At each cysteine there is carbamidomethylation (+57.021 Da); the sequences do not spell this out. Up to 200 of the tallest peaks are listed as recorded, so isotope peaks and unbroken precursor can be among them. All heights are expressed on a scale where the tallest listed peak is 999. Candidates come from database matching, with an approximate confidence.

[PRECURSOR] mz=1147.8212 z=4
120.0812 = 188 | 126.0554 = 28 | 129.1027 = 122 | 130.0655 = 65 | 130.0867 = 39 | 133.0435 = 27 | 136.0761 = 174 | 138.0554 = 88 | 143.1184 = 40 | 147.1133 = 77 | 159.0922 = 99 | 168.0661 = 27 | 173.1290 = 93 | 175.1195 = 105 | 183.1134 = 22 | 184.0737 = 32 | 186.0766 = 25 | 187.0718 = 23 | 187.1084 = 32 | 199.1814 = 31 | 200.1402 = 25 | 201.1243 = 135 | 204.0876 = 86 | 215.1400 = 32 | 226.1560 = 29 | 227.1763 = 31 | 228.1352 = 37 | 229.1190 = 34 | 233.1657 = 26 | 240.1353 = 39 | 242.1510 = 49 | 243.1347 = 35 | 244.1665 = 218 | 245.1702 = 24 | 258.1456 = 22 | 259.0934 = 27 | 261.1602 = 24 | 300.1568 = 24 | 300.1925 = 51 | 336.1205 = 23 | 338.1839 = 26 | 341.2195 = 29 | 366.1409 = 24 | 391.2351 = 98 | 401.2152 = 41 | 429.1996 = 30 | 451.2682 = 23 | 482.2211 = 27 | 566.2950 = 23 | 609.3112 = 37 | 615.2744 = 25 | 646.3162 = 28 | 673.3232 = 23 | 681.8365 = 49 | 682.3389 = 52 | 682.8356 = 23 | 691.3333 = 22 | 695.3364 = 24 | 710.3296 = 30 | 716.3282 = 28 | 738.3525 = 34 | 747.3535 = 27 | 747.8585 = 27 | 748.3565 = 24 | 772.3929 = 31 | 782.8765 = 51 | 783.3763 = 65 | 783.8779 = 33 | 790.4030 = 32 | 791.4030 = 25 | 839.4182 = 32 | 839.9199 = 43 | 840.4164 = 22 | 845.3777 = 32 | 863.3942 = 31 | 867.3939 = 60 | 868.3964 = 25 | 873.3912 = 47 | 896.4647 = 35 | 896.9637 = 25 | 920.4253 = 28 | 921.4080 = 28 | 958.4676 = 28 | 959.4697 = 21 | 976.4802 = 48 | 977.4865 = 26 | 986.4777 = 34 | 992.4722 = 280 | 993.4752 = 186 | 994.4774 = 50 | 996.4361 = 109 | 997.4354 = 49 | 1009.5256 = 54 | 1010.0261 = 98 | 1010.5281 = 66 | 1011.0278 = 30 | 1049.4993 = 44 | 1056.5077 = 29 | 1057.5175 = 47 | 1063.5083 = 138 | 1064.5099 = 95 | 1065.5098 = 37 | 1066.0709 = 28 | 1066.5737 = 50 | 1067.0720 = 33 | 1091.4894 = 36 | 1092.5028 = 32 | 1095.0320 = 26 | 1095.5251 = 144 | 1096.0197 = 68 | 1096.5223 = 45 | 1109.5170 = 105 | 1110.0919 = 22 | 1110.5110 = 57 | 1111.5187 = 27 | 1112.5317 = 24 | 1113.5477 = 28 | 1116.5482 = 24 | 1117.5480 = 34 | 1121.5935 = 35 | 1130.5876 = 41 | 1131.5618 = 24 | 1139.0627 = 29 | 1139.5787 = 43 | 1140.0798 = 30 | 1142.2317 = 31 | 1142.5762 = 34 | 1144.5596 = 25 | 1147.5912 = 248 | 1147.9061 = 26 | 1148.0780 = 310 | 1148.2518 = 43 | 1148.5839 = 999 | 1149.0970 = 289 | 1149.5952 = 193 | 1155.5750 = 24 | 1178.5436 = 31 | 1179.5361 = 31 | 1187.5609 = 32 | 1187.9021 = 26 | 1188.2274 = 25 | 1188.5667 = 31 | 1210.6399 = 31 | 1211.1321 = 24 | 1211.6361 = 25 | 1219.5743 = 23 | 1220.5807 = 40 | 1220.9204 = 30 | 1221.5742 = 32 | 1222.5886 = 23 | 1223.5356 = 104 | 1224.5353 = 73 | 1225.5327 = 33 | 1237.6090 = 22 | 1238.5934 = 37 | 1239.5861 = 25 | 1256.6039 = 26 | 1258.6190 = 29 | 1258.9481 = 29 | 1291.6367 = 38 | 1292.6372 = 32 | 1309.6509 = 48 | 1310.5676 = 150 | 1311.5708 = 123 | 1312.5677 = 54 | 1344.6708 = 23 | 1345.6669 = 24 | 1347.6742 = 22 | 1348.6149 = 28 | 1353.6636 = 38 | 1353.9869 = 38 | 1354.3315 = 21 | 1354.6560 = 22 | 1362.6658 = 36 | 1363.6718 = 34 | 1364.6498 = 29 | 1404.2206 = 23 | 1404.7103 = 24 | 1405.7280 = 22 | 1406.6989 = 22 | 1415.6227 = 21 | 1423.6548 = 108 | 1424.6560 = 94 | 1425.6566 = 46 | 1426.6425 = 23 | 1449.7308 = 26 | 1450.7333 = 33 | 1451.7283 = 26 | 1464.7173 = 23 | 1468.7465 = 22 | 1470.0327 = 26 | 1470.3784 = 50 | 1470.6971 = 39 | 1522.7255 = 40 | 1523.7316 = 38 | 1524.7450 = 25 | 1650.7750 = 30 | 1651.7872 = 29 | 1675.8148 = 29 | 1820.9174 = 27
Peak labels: 147.1133 -> y1+, 244.1665 -> y2+, 391.2351 -> y3+, 609.3112 -> y5+, 738.3525 -> y6+, 867.3939 -> y7+, 996.4361 -> y8+, 1109.5170 -> y9+, 1309.6509 -> y11+, 1820.9174 -> y16+, 1675.8148 -> y29++, 1117.5480 -> y29+++, 1291.6367 -> y33+++, 187.0718 -> b2+, 300.1568 -> b3+, 429.1996 -> b4+, 615.2744 -> b5+, 716.3282 -> b6+, 863.3942 -> b7+, 976.4802 -> b8+, 1426.6425 -> b12+, 129.1027 -> y1-H2O+, 130.0867 -> y1-NH3+, 226.1560 -> y2-H2O+, 646.3162 -> y11-H2O++, 845.3777 -> b7-H2O+, 958.4676 -> b8-H2O+, 120.0812 -> imm F, 133.0435 -> imm C(cam), 159.0922 -> imm W, 245.1702 -> y2+ 13C, 868.3964 -> y7+ 13C, 959.4697 -> b8-H2O+ 13C, 977.4865 -> b8+ 13C, 997.4354 -> y8+ 13C, 1110.5110 -> y9+ 13C, 1111.5187 -> y9+ 13C2, 1112.5317 -> y9+ 13C3
First choice: EGIEWTFIDFGMDLQNCIDLIEKPMGILSILEEESMFPK (fairly confident)
Mods: only the fixed ones
Mass error: +12.7 ppm
Explained intensity: 18%
Cleavages seen: 19 of 38
Measured neutral mass: 4587.256 Da
Order not shown by the fragments: E1-G2, D9-F10, G11-M12, D13-K23, P24-L28, S29-I30, S35-M36

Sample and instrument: The sample analysed here came from Bombyx mori. Experimental condition: extract: HILIC glycopeptide enrichment, trypsin in-solution digest. Proteins were cut into peptides with trypsin. Spectra from Q Exactive HF, fragmentation method HCD.